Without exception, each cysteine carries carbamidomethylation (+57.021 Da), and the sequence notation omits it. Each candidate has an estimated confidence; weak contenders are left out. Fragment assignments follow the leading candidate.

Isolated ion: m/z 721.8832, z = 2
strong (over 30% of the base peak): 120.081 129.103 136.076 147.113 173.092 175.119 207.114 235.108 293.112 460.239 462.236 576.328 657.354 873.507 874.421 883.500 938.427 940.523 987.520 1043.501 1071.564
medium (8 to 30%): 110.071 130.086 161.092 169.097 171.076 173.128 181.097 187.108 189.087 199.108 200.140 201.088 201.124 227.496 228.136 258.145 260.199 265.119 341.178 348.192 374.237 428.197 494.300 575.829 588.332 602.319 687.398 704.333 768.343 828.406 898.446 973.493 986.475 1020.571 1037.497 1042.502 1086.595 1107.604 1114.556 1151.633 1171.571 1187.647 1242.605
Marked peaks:
y1	147.113
y4	460.239
y5	588.332
y6	687.398
y8	873.507
y9	1020.571
y10	1107.604
b2	189.087
y1-H2O	129.103
y1-NH3	130.086
y2-H2O	258.145
b2-H2O	171.076
a2	161.092
imm F	120.081
Leading candidate: STFSFSVVKPSEK
Match confidence: 99%
Elemental formula: C66H103N15O21 | Calculated monoisotopic mass: 1441.7453 Da | Error: +4.5 ppm | Explained intensity: 24% | Observed mass: 1441.752 Da | Residues whose order the peaks leave open: S1-T2, S6-V7, P10-E12

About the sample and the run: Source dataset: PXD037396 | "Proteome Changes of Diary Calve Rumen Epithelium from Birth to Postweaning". Sample species: Bos taurus. Conditions of this sample: strain: Holstein; material: rumen epithelium. Proteins were cut into peptides with trypsin. MS instrument: Q Exactive HF | fragmentation: HCD.